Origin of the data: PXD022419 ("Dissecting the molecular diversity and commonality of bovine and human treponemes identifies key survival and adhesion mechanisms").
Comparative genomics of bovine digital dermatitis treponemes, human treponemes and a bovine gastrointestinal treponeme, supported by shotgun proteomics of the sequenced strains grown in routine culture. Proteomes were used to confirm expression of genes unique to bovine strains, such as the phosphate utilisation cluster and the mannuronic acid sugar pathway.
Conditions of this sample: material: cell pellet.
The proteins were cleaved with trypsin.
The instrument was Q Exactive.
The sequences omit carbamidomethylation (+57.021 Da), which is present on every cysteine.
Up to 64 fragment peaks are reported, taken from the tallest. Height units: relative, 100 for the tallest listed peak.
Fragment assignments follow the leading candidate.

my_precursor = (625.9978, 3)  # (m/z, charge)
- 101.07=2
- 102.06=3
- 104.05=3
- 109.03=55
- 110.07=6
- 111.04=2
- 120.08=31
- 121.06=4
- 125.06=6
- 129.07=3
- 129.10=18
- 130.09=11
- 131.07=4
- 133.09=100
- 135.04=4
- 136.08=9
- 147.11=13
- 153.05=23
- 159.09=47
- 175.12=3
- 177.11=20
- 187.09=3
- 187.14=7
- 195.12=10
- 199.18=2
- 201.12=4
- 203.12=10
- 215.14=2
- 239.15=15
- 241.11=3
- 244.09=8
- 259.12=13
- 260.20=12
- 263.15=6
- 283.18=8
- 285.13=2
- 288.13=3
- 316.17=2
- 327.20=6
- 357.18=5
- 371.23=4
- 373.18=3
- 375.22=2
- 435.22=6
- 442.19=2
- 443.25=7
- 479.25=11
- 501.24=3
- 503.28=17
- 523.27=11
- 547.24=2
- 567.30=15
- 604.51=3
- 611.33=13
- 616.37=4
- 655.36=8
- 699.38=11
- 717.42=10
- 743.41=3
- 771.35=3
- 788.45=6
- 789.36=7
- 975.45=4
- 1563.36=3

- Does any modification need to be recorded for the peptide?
  Yes, as follows: deamidation on N1.

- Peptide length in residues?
  Peptide length = 17 residues.

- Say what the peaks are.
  {"y1": 147.11, "y2": 260.20, "y3": 375.22, "y5": 503.28, "y6": 616.37, "y7": 717.42, "y8": 788.45, "b5": 547.24, "b7": 789.36, "b8": 975.45, "y1-H2O": 129.10, "y1-NH3": 130.09, "b4-H2O": 442.19, "b7-H2O": 771.35, "internal GAD": 244.09, "internal IGAD": 357.18, "immonium E": 102.06, "immonium W": 159.09}

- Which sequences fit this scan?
  N[Deamidated]SKESLEWLATIGADLK
Chance of being right: 0.95

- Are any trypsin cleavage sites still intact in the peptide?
  1 in total, after K3.